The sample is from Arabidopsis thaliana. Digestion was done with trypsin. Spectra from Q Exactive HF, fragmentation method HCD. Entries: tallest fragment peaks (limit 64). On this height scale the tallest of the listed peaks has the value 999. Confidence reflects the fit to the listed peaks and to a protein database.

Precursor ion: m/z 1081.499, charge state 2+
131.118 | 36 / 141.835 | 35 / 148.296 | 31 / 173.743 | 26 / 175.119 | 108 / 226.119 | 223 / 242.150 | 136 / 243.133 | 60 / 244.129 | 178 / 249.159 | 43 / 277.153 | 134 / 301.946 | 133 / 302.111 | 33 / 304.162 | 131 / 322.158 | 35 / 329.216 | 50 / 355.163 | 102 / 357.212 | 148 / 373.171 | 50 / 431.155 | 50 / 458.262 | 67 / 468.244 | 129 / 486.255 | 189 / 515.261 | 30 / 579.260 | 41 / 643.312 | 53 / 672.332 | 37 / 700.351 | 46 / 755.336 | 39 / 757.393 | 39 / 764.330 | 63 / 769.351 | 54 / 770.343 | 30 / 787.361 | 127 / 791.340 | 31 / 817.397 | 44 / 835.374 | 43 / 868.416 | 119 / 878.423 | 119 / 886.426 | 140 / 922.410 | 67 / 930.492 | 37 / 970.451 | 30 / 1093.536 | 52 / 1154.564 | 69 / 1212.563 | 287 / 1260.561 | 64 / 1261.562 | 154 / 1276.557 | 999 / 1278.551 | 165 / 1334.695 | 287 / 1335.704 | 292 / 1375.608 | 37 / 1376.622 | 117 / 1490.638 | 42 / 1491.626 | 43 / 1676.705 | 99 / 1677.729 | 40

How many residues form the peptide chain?
Its length is 19 residues.

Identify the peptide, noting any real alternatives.
GSVIEWDVPEQSAGQQEM(+15.99)R - near certain

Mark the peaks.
{"175.119": "y1", "322.158": "y2", "579.260": "y4", "764.330": "y6", "835.374": "y7", "922.410": "y8", "1276.557": "y11", "1375.608": "y12", "1490.638": "y13", "1676.705": "y14", "244.129": "b3", "357.212": "b4", "486.255": "b5", "672.332": "b6", "787.361": "b7", "886.426": "b8", "643.312": "y5-CH4SO", "1212.563": "y11-CH4SO", "226.119": "b3-H2O", "468.244": "b5-H2O", "769.351": "b7-H2O", "868.416": "b8-H2O", "329.216": "a4", "458.262": "a5", "243.133": "int IE", "302.111": "int WD", "355.163": "int PEQ", "431.155": "int EWD"}

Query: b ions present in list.
b3, b4, b5, b6, b7 and b8.